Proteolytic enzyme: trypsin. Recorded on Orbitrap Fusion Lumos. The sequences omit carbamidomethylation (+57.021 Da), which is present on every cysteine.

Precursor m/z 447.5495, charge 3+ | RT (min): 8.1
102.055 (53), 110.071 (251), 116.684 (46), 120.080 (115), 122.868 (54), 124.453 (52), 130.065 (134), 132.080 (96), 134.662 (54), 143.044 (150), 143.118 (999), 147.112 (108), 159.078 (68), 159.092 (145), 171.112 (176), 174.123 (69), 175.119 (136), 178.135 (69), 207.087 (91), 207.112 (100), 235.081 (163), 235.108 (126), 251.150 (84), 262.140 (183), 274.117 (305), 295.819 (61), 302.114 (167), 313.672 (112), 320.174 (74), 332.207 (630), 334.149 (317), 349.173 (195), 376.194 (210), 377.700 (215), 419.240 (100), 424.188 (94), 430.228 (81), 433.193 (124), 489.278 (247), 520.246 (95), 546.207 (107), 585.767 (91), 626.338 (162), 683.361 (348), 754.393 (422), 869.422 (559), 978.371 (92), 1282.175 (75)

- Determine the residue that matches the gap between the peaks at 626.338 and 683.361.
  With a residue mass of 57.021, glycine (G) matches the gap of 57.023.

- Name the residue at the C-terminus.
  It is arginine (R).

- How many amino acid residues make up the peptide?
  The peptide is 12 residues long.

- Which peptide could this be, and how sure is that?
  1) GLDWDAGHLSNR [99%]

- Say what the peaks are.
  immonium H	110.071
a2	143.118
immonium W	159.092
b2	171.112
y1	175.119
int(HL)	251.150
int(DW-CO)	274.117
int(DW)	302.114
y5^2	313.672
y3	376.194
y7^2	377.700
y4	489.278
y10^2	585.767
y5	626.338
y6	683.361
y7	754.393
y8	869.422

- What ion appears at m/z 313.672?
  m/z 313.672: y5^2, the last 5 residues (HLSNR), charge 2+.